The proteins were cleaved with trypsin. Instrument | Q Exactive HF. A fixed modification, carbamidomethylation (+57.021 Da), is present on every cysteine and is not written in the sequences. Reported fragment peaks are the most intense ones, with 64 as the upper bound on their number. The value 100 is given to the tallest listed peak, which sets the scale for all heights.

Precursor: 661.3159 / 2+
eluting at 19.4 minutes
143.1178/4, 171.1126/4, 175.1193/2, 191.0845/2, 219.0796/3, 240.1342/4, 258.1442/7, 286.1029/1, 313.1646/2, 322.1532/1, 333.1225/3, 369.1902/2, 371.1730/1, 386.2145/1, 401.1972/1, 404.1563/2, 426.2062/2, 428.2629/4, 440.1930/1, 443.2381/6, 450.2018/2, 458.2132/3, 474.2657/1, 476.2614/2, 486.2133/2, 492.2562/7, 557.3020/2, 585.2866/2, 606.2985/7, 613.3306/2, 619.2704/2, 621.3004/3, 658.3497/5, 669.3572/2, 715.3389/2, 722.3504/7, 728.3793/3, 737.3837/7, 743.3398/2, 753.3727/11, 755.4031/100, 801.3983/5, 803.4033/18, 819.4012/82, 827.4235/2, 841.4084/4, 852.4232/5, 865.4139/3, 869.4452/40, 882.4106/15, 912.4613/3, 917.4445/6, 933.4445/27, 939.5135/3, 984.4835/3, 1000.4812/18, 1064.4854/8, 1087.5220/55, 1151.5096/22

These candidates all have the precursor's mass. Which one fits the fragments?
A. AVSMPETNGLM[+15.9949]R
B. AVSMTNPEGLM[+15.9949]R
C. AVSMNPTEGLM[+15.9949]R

Best fit: C

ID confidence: 99%
Identified fragments:
| m/z | ion |
|---|---|
| 175.1193 | y1 +R |
| 322.1532 | y2 +M[+15.9949] |
| 492.2562 | y4 +GL |
| 621.3004 | y5 +E |
| 722.3504 | y6 +T |
| 819.4012 | y7 +P |
| 933.4445 | y8 +N |
| 1064.4854 | y9 +M |
| 1151.5096 | y10 +S |
| 171.1126 | b2 +AV |
| 258.1442 | b3 +S |
| 1000.4812 | b10 |
| 428.2629 | y4-CH4SO |
| 557.3020 | y5-CH4SO |
| 658.3497 | y6-CH4SO |
| 755.4031 | y7-CH4SO |
| 801.3983 | y7-H2O |
| 401.1972 | y7-H2O++ |
| 869.4452 | y8-CH4SO |
| 1087.5220 | y10-CH4SO |
| 240.1342 | b3-H2O |
| 371.1730 | b4-H2O |
| 143.1178 | a2 |
| 333.1225 | SMN internal |